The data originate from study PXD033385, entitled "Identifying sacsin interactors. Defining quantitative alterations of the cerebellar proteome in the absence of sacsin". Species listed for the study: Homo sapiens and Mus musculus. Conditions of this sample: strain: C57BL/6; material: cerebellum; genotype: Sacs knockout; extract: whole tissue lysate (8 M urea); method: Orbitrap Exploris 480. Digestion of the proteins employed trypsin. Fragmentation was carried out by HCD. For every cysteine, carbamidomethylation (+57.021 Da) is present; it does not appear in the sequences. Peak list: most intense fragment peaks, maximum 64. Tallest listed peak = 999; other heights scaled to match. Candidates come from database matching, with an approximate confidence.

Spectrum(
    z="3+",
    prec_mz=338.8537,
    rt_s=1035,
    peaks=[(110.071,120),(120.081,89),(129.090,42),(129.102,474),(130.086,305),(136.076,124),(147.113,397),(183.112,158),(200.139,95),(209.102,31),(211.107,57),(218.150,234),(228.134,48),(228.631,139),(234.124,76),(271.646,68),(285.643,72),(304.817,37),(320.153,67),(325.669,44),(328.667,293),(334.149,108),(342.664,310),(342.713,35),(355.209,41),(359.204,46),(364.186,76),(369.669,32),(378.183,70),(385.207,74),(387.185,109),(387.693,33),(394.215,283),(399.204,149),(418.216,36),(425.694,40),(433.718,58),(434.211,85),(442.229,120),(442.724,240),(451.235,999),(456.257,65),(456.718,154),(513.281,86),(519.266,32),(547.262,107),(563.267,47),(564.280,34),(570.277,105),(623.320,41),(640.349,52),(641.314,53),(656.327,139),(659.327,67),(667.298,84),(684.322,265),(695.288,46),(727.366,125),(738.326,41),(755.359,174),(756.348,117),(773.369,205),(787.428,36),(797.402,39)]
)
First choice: LNFREHAK (0.99)
Calculated mass: 1013.5407 Da
Explained intensity: 52%
Precursor neutral mass: 1013.539 Da
Peak labels:
110.071,Imm-H
120.081,Imm-F
129.102,y1-18
130.086,y1-17
147.113,y1
200.139,a2
209.102,internal HA
211.107,b2-17
218.150,y2
228.134,b2
355.209,y3
385.207,y6-18^2+
394.215,y6^2+
399.204,b6^2+
418.216,internal NFR
442.229,y7-18^2+
442.724,y7-17^2+
451.235,y7^2+
547.262,internal NFRE
570.277,internal FREH
623.320,y5-17
640.349,y5
787.428,y6
797.402,b6